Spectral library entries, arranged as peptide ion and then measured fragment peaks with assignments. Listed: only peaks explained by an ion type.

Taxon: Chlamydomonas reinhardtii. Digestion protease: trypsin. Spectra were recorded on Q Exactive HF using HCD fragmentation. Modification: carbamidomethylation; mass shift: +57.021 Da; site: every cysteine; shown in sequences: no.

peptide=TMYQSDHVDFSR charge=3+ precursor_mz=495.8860
101.071 16 immonium Q
104.053 7 immonium M
110.072 13 immonium H
120.081 6 immonium F
136.076 100 immonium Y
175.119 19 y1
205.101 52 a2
233.095 10 b2
340.127 5 int SDH
380.690 13 y6(2+)
409.220 24 y3
481.720 7 y8(2+)
524.246 20 y4
536.744 12 y9-H2O(2+)
537.238 21 y9-NH3(2+)
623.316 15 y5
627.280 7 y10(2+)
627.783 9 y10(2+) M+1
760.373 17 y6
875.401 5 y7
962.431 22 y8
Match confidence: 0.99